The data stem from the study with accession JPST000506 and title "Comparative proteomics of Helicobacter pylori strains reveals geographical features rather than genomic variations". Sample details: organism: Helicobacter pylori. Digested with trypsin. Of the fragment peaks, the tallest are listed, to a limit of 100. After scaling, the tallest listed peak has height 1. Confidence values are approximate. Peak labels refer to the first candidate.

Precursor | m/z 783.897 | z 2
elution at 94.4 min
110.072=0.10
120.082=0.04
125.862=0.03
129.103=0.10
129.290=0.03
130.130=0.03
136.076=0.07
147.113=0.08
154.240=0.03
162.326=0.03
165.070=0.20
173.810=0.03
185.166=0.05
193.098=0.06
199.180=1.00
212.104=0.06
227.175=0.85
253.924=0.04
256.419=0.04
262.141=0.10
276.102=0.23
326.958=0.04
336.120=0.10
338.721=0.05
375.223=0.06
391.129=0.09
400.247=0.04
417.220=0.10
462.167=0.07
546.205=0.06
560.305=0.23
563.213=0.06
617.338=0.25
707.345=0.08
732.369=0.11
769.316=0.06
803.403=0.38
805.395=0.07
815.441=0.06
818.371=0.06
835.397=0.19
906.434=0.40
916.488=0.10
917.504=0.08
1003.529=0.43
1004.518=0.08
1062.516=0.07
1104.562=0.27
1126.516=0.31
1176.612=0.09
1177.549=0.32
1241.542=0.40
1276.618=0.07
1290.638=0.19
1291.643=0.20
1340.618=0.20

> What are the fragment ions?
129.10 → y1-18
136.08 → imm Y
147.11 → y1
199.18 → a2
227.18 → b2
262.14 → y2
276.10 → internal QM(ox)
336.12 → internal DGY
375.22 → y3
560.31 → y5
707.35 → y6
818.37 → y7-17
835.40 → y7
906.43 → y8
1062.52 → y10-64
1126.52 → y10
1177.55 → y11-64
1241.54 → y11
1276.62 → y12-64
1340.62 → y12

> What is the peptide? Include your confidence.
  ILVDGYAQM(ox)GQIDK (prob. 99%)

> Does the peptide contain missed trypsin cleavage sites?
None present.

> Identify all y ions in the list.
y1, y2, y3, y5, y6, y7, y8, y10, y11 and y12.